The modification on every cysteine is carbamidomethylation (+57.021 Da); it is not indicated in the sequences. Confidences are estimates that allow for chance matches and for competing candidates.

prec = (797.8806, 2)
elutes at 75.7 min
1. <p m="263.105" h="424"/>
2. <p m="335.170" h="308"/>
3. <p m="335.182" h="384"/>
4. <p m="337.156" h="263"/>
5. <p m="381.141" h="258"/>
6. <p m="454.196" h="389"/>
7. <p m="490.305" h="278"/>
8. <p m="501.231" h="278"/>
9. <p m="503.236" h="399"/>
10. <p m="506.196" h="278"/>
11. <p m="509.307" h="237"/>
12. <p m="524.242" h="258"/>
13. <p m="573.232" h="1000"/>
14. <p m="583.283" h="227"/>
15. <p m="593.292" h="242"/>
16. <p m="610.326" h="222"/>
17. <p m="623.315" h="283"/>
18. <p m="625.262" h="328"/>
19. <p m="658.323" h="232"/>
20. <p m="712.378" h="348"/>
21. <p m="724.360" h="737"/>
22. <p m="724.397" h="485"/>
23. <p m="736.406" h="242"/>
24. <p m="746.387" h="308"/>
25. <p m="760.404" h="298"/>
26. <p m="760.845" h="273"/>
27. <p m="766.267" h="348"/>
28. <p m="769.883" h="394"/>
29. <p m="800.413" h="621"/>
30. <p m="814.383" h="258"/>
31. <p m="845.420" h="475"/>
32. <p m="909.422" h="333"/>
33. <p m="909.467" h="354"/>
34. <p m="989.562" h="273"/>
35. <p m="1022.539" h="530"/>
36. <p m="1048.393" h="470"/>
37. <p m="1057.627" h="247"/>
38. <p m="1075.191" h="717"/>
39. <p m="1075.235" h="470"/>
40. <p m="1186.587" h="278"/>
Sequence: DFFYIANTDGLYR
ID confidence: 90%
Molecular formula: C75H103N17O22 | Calculated mass: 1593.7464 Da | Share of listed intensity explained: 23% | Bond coverage: 5 of 12 | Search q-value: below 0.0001 | Measured neutral mass: 1593.747 Da | Order not fixed by the main ion series: D1-F2, I5-N7, D9-R13
Annotation: y5 at 623.32 | y6 at 724.36 | y9 at 1022.54 | y10²⁺ at 593.29 | b2 at 263.11 | b4 at 573.23 | y11-NH3²⁺ at 658.32

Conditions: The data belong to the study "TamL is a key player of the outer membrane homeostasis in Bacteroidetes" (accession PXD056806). This sample is of Flavobacterium johnsoniae origin. Sample details: medium: CYE medium. Cleaved with trypsin. The instrument was timsTOF Pro.